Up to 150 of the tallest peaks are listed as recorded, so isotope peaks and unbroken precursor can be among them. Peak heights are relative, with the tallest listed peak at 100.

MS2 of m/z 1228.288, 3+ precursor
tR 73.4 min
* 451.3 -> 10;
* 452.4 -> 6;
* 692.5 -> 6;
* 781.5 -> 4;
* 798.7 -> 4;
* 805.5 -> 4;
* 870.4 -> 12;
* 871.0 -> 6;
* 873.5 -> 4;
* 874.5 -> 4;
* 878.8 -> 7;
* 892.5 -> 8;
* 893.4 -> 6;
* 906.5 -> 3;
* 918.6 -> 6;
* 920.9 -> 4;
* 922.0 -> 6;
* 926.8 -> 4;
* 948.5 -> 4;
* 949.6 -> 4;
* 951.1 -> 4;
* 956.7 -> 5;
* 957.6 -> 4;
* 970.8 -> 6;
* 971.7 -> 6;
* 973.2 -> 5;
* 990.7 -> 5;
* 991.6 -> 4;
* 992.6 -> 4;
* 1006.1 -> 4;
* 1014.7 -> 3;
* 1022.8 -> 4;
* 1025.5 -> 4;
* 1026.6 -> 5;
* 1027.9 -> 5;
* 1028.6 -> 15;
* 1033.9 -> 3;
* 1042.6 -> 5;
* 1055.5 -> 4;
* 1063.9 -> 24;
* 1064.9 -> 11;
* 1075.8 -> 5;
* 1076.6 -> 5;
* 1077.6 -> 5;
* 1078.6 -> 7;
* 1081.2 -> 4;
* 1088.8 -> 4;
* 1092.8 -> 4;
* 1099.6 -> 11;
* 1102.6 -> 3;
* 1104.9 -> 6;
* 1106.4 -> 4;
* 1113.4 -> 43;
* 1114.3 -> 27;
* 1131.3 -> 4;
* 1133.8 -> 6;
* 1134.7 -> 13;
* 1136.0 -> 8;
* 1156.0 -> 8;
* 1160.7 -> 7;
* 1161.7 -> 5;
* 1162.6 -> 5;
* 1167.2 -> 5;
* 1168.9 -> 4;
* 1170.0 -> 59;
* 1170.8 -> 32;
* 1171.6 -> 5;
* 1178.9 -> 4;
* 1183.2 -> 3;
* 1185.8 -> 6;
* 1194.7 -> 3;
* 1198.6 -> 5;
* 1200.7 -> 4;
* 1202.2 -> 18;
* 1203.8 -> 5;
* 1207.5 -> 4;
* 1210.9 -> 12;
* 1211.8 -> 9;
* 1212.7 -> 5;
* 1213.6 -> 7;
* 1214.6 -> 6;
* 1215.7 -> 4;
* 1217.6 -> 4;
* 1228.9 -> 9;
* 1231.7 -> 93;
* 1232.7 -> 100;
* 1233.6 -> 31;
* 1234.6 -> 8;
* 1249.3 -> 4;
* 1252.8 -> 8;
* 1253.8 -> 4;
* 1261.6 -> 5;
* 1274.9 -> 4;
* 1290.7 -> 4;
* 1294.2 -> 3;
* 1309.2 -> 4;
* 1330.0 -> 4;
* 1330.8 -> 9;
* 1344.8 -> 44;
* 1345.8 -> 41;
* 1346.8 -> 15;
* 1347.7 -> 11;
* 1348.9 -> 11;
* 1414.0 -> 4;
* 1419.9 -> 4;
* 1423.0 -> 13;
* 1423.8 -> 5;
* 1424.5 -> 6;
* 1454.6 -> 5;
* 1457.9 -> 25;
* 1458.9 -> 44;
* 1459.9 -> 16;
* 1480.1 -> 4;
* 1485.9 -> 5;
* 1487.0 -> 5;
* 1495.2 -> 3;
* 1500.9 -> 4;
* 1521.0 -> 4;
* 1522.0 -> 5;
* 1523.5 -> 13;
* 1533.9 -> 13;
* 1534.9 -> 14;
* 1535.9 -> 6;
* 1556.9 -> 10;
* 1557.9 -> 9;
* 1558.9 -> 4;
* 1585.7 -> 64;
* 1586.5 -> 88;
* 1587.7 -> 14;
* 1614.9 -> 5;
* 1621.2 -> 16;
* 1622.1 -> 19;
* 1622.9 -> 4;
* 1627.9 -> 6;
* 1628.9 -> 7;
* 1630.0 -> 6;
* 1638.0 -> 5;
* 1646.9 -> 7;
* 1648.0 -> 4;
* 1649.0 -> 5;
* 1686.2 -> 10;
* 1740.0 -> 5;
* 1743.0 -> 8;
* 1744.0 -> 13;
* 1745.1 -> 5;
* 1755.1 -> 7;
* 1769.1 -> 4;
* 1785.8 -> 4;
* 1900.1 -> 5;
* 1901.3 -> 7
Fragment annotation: none
What it could be: no reliable match
Precursor neutral mass: 3681.842 Da

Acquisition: In terms of species, the sample is from Cutibacterium granulosum DSM 20700. Protease used: trypsin. The instrument in this experiment was Orbitrap Fusion Lumos; ions were fragmented by CID. MS2 resolution: low (0.5 m/z tolerance).